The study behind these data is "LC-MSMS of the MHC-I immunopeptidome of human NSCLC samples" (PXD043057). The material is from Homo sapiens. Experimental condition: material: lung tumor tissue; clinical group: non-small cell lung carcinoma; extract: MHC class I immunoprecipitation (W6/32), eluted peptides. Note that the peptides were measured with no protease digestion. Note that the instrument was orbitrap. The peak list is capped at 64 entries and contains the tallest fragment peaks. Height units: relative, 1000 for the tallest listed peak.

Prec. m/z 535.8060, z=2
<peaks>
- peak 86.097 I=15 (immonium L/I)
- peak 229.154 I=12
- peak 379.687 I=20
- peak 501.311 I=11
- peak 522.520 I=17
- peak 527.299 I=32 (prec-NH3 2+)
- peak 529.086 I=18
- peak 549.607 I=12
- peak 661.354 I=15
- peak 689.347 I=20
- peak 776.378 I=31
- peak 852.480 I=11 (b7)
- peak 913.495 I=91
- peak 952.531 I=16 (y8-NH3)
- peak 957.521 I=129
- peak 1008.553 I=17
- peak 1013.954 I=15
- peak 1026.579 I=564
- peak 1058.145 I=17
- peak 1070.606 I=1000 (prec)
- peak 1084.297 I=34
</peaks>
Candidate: TPRNLNRSL (60%)